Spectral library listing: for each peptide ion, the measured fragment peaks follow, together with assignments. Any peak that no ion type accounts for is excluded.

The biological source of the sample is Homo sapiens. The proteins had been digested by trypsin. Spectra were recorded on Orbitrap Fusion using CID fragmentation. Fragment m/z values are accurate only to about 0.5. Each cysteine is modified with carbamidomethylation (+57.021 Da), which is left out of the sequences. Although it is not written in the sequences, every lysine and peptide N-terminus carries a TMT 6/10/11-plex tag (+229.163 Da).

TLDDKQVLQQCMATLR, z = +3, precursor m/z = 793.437
(853.37;999) "y12++"
(630.17;524) "b7++"
(750.86;315) "b9++"
(674.34;297) "b4 or y11++"
(580.62;255) "b6++"
(559.43;242) "b3"
(686.52;208) "b8++"
(814.71;206) "b10++"
(1024.60;142) "y15++"
(516.32;112) "b5++"
(968.27;88) "y14++"
Estimated confidence: high

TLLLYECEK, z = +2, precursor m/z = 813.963
(957.56;999) "y5"
(670.66;826) "b4"
(557.47;823) "b3"
(1070.60;786) "y6"
(805.06;725) "precursor-H2O++"
(376.31;674) "y1"
(665.29;462) "y3"
(444.41;423) "b2"
(794.30;417) "y4"
(962.52;386) "b6"
(1183.32;344) "y7"
(331.28;231) "b1"
(833.39;212) "b5"
(1184.41;101) "y7 M+1"
(529.51;100) "a3"
(416.42;94) "a2"
(795.46;85) "y4 M+1"
(505.41;85) "y2"
(776.30;81) "y4-H2O"
(426.33;68) "b2-H2O"
(558.47;66) "b3 M+1"
(642.42;66) "a4"
(377.29;65) "y1 M+1"
(666.31;55) "y3 M+1"
Estimated confidence: high

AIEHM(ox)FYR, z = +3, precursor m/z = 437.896
(432.30;999) "precursor-H2O+++"
(340.86;905) "b4++"
(414.57;577) "b5++"
(543.34;443) "b3"
(632.24;298) "y4"
(485.25;245) "y3"
(544.51;167) "b3 M+1"
(633.21;123) "y4 M+1"
Estimated confidence: high